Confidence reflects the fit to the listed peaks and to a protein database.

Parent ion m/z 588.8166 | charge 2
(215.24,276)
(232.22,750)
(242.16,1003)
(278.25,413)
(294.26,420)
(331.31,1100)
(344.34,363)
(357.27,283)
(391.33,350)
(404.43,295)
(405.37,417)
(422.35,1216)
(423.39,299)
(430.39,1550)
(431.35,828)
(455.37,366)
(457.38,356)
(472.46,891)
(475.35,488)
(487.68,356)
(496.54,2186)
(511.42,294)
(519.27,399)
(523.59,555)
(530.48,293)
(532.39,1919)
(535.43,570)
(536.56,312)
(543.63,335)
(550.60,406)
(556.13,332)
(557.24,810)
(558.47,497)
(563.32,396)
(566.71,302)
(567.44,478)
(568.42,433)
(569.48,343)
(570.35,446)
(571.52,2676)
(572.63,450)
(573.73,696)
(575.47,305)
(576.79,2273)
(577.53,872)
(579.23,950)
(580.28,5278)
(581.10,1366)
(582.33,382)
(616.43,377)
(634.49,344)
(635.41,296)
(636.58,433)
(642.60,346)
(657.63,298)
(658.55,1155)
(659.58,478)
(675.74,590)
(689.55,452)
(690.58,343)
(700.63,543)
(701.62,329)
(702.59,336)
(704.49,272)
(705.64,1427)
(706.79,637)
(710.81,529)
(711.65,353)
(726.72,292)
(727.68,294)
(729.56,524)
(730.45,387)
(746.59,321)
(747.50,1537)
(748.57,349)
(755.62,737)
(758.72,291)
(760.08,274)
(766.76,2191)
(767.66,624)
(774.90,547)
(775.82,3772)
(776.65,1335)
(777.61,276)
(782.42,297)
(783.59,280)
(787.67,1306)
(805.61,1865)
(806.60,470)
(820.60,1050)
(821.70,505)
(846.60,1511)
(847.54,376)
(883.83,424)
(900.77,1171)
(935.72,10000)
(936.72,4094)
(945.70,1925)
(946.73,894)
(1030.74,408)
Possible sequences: {"LQDDLGIQFK": "65%", "LQDDLGLQFK": "30%"}
Neutral mass: 1175.619 Da
Marked peaks, assuming the first: 935.72 (y(8)+), 580.28 (prec-H2O++), 936.72 (y(8)+ isotope), 532.39 (y(9)++), 705.64 (y(6)+), 422.35 (y(3)+), 820.60 (y(7)+), 242.16 (b(2)+), 472.46 (b(4)+), 755.62 (b(7)+), 706.79 (y(6)+ isotope), 535.43 (y(4)+), 821.70 (y(7)+ isotope), 567.44 (b(5)-H2O+), 294.26 (y(2)+), 405.37 (y(3)-NH3+), 1030.74 (b(9)+), 455.37 (b(4)-NH3+), 575.47 (y(5)-NH3+), 423.39 (y(3)+ isotope), 357.27 (b(3)+)

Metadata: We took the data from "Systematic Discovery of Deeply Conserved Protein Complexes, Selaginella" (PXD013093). The specimen is from Selaginella moellendorffii. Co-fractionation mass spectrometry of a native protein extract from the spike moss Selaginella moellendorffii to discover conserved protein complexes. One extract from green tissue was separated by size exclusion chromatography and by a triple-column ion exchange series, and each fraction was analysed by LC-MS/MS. Conditions of this sample: run type: fraction series; material: green tissue; extract: native protein extract, size exclusion chromatography; fraction: SEC fraction 23. The protease here was trypsin. MS instrument: Orbitrap Fusion Lumos. Expect fragment mass errors of up to 0.5 m/z.